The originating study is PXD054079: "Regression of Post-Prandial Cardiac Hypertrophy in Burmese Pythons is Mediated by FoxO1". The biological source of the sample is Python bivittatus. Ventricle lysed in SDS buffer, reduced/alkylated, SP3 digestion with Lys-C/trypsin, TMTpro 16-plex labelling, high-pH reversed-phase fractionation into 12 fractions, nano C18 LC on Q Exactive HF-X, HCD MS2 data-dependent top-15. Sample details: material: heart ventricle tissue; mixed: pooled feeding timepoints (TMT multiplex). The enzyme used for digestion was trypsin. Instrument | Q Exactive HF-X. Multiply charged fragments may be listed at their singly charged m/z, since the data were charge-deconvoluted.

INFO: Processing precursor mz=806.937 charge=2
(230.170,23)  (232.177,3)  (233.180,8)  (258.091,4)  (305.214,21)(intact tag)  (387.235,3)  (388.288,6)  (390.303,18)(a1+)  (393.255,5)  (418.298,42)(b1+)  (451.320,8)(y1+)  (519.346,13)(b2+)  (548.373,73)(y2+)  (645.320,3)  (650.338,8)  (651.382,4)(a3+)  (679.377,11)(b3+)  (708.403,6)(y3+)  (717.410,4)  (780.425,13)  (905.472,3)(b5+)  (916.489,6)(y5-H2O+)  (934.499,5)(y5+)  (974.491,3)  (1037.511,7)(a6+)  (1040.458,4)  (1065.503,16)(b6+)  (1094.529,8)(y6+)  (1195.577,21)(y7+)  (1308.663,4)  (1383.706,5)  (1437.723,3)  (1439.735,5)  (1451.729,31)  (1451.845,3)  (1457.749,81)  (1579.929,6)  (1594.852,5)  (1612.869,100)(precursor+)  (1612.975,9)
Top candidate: [TMTpro]-ITC[Carbamidomethyl]EPC[Carbamidomethyl]PK[TMTpro] 99%
Formula: C57[13C]14H119N13[15N]4O20S2
Matched intensity: 60%
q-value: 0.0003
Taxon: Python bivittatus
Measured neutral mass: 1611.859 Da